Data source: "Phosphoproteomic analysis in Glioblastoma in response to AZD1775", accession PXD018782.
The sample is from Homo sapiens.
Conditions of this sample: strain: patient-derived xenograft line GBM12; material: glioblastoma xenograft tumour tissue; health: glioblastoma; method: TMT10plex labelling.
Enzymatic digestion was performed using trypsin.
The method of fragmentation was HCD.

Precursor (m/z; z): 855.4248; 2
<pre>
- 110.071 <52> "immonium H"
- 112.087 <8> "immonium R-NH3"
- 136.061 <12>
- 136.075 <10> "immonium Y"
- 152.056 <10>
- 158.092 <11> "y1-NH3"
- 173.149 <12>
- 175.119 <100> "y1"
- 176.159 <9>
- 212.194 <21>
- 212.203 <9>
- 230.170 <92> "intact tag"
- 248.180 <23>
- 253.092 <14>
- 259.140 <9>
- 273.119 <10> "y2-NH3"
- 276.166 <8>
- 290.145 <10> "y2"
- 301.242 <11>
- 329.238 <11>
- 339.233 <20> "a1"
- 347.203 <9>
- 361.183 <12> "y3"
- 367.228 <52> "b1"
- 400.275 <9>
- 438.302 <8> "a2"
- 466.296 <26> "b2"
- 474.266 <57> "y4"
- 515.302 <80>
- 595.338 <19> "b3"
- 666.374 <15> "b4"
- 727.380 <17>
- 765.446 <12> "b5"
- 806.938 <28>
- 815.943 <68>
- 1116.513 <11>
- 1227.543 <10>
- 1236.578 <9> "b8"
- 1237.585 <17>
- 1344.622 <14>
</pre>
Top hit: [TMT6plex]-HVEAVY[Phospho]IDIADR 99%
Chemical formula: C70[13C]4H118N18[15N]O25P
Calculated mass: 1708.8388 Da
Mass error: -2.2 ppm
Bonds covered: 9 of 11
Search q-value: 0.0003
Source protein: Phosphatidylinositol transfer protein alpha isoform (PITPNA, Q00169)
Residues: 135-146
Taxon: Homo sapiens
Precursor neutral mass: 1708.835 Da
Residues the ladder does not order: Y6-D8